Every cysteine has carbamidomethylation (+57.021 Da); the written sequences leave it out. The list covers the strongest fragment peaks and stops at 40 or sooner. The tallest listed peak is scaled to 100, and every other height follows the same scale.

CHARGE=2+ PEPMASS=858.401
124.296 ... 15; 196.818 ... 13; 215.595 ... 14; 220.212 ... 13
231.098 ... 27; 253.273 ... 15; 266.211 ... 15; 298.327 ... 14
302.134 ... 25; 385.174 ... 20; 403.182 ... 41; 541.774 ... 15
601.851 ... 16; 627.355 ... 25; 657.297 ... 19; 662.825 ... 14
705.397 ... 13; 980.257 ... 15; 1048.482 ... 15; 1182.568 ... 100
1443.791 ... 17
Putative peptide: TEATMPEEEAPANLGR 0.90
Elemental formula: C70H114N20O28S
Calculated mass: 1714.7832 Da
Explained intensity: 51%
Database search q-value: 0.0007
Protein: Pyruvate kinase (LOC112292380, A9TTX1)
Position in protein: 450-465
Observed mass: 1714.787 Da
Order not shown by the fragments: T1-E2, P6-A10, P11-R16
Labelled peaks: {"627.36": "y(6)", "1182.57": "y(11)", "231.10": "b(2)", "302.13": "b(3)", "403.18": "b(4)", "385.17": "b(4)-H2O"}

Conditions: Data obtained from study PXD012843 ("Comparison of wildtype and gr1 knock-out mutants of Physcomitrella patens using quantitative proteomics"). The sample was taken from Physcomitrium patens. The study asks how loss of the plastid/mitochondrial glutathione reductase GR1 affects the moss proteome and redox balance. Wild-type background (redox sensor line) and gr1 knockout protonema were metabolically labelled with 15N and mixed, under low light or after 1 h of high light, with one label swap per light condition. Sample conditions: material: protonema; treatment: low light; mixed genotypes: wild type background (plastid roGFP2 sensor line) and gr1 knockout. The peptides come from proteins digested with trypsin. Measured on Q Exactive (HCD).